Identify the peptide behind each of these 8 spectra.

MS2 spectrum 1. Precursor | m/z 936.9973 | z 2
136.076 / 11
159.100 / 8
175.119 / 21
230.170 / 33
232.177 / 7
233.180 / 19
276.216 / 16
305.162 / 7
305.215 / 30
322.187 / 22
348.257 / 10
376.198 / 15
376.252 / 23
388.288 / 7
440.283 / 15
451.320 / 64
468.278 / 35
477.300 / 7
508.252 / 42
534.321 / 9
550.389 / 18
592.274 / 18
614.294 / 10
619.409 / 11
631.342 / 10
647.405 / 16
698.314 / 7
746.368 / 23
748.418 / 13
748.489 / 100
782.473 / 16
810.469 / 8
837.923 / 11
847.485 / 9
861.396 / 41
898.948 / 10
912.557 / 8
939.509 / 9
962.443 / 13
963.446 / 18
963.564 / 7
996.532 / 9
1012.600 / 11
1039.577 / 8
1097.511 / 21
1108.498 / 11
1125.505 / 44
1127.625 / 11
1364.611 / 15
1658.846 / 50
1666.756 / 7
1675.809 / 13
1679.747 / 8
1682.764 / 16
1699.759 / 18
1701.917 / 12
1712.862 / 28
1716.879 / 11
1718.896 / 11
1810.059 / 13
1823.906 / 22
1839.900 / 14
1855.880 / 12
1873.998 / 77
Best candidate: [TMTpro]-YYDDTYPTVK[TMTpro] (prob. 99%)
Explained intensity: 37% | Precursor neutral mass: 1871.980 Da
Annotated peaks: 748.489 = y4 | 451.320 = y1 | 1125.505 = b6 | 861.396 = b4 | 468.278 = b1 | 305.215 = whole tag | 746.368 = b3 | 1097.511 = a6 | 550.389 = y2 | 440.283 = a1 | 962.443 = b5 | 1012.600 = y6 | 1127.625 = y7 | 136.076 = Imm-Y | 631.342 = b2

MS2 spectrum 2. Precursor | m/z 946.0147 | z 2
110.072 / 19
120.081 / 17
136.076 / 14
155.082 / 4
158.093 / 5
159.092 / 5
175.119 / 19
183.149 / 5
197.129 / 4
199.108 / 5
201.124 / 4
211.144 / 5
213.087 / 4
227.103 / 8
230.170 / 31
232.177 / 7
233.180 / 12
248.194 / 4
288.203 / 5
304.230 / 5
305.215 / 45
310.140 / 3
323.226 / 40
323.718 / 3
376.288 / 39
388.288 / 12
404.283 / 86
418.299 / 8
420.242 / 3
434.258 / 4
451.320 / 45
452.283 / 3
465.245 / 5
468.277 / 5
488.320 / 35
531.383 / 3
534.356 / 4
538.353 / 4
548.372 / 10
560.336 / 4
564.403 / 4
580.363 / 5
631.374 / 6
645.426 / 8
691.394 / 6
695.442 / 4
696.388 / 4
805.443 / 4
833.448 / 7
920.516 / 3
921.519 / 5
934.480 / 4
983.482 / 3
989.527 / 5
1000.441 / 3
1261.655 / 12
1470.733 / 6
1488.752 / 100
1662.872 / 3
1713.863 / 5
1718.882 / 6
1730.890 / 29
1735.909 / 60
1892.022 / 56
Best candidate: [TMTpro]-VPEANSSWLDTVIR (prob. 90%)
Explained intensity: 29% | Precursor neutral mass: 1890.015 Da
Annotated peaks: 404.283 = b1 | 305.215 = whole tag | 376.288 = a1 | 488.320 = y4 | 175.119 = y1 | 1261.655 = y11 | 1470.733 = y13-NH3 | 288.203 = y2 | 159.092 = Imm-W | 989.527 = b7 | 158.093 = y1-NH3

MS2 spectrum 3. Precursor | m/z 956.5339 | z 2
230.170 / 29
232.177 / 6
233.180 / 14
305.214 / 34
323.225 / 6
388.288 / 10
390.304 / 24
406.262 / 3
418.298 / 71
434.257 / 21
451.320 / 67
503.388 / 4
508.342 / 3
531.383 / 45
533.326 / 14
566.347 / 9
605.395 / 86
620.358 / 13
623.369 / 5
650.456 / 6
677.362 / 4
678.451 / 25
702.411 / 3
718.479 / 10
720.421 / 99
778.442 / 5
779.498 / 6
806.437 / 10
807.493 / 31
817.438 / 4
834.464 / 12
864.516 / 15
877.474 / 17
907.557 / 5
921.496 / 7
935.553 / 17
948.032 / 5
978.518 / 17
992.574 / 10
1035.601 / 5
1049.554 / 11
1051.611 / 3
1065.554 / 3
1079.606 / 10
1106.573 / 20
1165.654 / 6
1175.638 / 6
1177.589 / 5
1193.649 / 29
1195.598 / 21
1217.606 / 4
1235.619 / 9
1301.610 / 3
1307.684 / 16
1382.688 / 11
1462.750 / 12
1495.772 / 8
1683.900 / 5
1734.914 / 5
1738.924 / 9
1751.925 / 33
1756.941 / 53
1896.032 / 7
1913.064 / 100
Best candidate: [TMTpro]-EVSWASTEIPGK[TMTpro] (prob. 99%)
Explained intensity: 27% | Precursor neutral mass: 1911.053 Da
Annotated peaks: 605.395 = y3 | 451.320 = y1 | 305.214 = whole tag | 434.257 = b1 | 877.474 = b5 | 1307.684 = b9 | 533.326 = b2 | 620.358 = b3 | 718.479 = y4 | 806.437 = b4 | 948.032 = precursor-NH3++ | 1035.601 = y7 | 778.442 = a4 | 1065.554 = b7 | 406.262 = a1 | 508.342 = y2

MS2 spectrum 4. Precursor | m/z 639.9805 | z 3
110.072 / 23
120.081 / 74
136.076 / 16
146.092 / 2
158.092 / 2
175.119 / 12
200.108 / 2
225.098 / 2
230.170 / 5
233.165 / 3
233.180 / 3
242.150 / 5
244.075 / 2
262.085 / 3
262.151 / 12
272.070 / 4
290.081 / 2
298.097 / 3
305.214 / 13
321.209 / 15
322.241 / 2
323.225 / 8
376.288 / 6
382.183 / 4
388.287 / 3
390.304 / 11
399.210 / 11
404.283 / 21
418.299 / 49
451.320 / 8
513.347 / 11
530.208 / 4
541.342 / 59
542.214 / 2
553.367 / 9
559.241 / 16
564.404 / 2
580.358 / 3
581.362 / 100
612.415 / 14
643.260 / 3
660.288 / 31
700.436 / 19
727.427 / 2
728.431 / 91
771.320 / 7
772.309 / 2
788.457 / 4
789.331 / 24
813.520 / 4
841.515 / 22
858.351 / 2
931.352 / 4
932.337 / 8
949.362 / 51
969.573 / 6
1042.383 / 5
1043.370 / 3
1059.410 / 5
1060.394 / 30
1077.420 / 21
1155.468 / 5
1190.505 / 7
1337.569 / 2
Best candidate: [TMTpro]-LYFLQC[Carbamidomethyl]ETC[Carbamidomethyl]HSR (prob. 99%)
Explained intensity: 79% | Precursor neutral mass: 1916.920 Da
Annotated peaks: 581.362 = b2 | 728.431 = b3 | 120.081 = Imm-F | 949.362 = y7 | 418.299 = b1 | 660.288 = y5 | 1060.394 = y8-NH3 | 789.331 = y6 | 110.072 = Imm-H | 841.515 = b4 | 1077.420 = y8 | 700.436 = a3 | 559.241 = y4 | 136.076 = Imm-Y | 305.214 = whole tag | 262.151 = y2 | 175.119 = y1 | 399.210 = y3 | 390.304 = a1 | 553.367 = a2 | 932.337 = y7-NH3 | 1190.505 = y9 | 771.320 = y6-H2O | 969.573 = b5 | 1059.410 = y8-H2O | 242.150 = internal LQ | 382.183 = y3-NH3 | 530.208 = y8-H2O++ | 813.520 = a4 | 931.352 = y7-H2O | 272.070 = internal C[Carbamidomethyl]E-H2O | 298.097 = internal C[Carbamidomethyl]H | 262.085 = internal TC[Carbamidomethyl] | 643.260 = y5-NH3 | 290.081 = internal C[Carbamidomethyl]E | 225.098 = internal HS | 542.214 = y4-NH3 | 158.092 = y1-NH3 | 244.075 = internal TC[Carbamidomethyl]-H2O | 772.309 = y6-NH3 | 1337.569 = y10 | 200.108 = y3++

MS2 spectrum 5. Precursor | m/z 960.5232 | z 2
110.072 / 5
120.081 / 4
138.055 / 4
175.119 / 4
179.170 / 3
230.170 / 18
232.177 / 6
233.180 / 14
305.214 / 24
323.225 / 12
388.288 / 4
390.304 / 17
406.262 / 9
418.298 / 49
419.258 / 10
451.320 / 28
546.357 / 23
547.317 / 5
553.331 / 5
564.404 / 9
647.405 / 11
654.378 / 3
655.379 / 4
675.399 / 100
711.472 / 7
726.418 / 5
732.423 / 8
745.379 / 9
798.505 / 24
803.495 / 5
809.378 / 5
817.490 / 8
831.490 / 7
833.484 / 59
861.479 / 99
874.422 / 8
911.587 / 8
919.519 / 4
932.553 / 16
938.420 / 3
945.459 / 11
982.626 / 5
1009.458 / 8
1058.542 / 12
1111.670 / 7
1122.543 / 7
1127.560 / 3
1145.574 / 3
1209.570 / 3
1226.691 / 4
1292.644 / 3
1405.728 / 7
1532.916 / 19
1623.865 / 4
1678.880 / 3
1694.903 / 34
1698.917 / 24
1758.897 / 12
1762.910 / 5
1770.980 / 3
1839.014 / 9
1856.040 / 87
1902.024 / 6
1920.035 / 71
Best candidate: [TMTpro]-NQM[Oxidation]DEAISFLK[TMTpro] (prob. 90%)
Explained intensity: 29% | Precursor neutral mass: 1919.032 Da
Annotated peaks: 1920.035 = precursor | 451.320 = y1 | 305.214 = whole tag | 798.505 = y4 | 1058.542 = b7-CH4SO | 945.459 = b6-CH4SO | 419.258 = b1 | 745.379 = b4-CH4SO | 564.404 = y2 | 1009.458 = b6 | 874.422 = b5-CH4SO | 911.587 = y5 | 1122.543 = b7 | 1111.670 = y7 | 711.472 = y3 | 1405.728 = b10-CH4SO | 809.378 = b4 | 547.317 = b2 | 982.626 = y6 | 1226.691 = y8 | 120.081 = Imm-F | 1145.574 = b8-CH4SO | 1209.570 = b8 | 938.420 = b5 | 1292.644 = b9-CH4SO

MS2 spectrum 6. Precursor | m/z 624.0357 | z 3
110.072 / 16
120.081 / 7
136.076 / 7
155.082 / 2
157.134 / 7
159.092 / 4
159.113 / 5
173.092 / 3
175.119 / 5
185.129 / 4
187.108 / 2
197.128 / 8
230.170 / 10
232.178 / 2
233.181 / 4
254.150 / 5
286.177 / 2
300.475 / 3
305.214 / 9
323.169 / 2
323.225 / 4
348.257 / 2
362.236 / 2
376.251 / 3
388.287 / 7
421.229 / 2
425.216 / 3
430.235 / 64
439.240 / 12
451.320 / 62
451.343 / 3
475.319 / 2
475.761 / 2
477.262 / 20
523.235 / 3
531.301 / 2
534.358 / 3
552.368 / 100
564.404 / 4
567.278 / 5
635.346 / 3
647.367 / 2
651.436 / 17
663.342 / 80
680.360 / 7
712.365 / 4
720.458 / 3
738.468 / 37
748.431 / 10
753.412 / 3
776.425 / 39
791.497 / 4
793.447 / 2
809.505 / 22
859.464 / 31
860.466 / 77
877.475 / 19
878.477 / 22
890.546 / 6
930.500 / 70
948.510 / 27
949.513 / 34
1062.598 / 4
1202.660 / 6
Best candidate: [TMTpro]-GDWITAIASVTK[TMTpro] (prob. 99%)
Explained intensity: 62% | Precursor neutral mass: 1869.085 Da
Annotated peaks: 552.368 = y2 | 663.342 = b3 | 930.500 = b6-H2O | 451.320 = y1 | 776.425 = b4 | 738.468 = y4 | 859.464 = b5-H2O | 948.510 = b6 | 809.505 = y5 | 477.262 = b2 | 877.475 = b5 | 651.436 = y3 | 748.431 = a4 | 305.214 = whole tag | 157.134 = internal AI-CO | 159.113 = internal SV-CO | 791.497 = y5-H2O | 159.092 = Imm-W | 185.129 = internal AI | 534.358 = y2-H2O | 635.346 = a3 | 173.092 = internal TA | 720.458 = y4-H2O | 286.177 = internal ITA | 362.236 = b1 | 155.082 = internal TA-H2O | 187.108 = internal SV

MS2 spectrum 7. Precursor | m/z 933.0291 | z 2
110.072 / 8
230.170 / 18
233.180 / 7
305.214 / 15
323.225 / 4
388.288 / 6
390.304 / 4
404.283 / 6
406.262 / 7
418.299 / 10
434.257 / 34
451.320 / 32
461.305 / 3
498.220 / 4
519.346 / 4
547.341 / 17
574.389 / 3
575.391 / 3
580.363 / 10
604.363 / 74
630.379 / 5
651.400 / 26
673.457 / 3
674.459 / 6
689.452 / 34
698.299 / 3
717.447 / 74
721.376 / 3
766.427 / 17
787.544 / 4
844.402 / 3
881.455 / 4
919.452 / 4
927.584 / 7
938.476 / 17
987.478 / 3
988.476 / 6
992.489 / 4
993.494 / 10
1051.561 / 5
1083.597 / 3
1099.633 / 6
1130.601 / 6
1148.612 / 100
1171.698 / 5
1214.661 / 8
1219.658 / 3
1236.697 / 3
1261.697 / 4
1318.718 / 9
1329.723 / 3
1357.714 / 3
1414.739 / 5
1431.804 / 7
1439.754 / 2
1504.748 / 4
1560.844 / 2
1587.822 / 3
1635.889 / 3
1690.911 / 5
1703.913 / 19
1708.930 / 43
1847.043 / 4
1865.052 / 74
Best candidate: [TMTpro]-ELGIPLGDDAEK[TMTpro] (prob. 99%)
Explained intensity: 72% | Precursor neutral mass: 1864.044 Da
Annotated peaks: 1148.612 = y8 | 717.447 = b4 | 1865.052 = precursor | 604.363 = b3 | 689.452 = a4 | 434.257 = b1 | 451.320 = y1 | 651.400 = y3 | 547.341 = b2 | 766.427 = y4 | 938.476 = y6 | 305.214 = whole tag | 580.363 = y2 | 1318.718 = y10 | 1214.661 = b9 | 1431.804 = y11 | 927.584 = b6 | 406.262 = a1 | 1130.601 = y8-H2O | 1099.633 = b8 | 1414.739 = b11 | 1051.561 = y7 | 881.455 = y5 | 519.346 = a2 | 1261.697 = y9 | 498.220 = internal PLGDD

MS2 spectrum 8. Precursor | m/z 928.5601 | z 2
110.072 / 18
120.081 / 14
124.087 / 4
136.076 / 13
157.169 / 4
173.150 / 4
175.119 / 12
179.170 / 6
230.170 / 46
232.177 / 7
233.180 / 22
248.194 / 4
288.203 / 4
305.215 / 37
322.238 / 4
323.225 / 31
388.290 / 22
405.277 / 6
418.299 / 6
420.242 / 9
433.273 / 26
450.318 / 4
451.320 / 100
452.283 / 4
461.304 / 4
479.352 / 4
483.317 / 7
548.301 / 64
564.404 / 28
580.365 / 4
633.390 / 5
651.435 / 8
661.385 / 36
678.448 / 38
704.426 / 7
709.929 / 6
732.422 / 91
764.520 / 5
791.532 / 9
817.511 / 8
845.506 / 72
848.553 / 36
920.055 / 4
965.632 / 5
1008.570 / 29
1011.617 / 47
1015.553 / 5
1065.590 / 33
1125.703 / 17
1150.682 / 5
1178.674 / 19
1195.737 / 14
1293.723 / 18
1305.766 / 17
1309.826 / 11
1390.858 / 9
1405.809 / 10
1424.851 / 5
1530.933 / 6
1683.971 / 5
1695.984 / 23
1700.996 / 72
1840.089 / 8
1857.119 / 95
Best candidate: [TMTpro]-QDLAIYGINIK[TMTpro] (prob. 99%)
Explained intensity: 57% | Precursor neutral mass: 1855.106 Da
Annotated peaks: 451.320 = y1 | 732.422 = b4 | 845.506 = b5 | 548.301 = b2 | 1011.617 = y6 | 678.448 = y3 | 305.215 = whole tag | 661.385 = b3 | 848.553 = y5 | 1065.590 = b7 | 1008.570 = b6 | 564.404 = y2 | 433.273 = b1 | 1178.674 = b8 | 1195.737 = y8 | 136.076 = Imm-Y | 1405.809 = b10 | 791.532 = y4 | 817.511 = a5 | 704.426 = a4 | 405.277 = a1 | 633.390 = a3 | 1150.682 = a8 | 920.055 = precursor-NH3++

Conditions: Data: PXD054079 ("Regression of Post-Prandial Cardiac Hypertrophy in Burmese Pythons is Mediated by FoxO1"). Sample organism: Python bivittatus. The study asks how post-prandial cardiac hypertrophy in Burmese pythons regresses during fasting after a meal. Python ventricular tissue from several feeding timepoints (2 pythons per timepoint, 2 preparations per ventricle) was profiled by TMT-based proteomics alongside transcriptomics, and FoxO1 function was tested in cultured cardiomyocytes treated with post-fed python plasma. enzyme=trypsin. Instrument = Q Exactive HF-X. Fragments with a clear isotope pattern were recalculated as singly charged ions.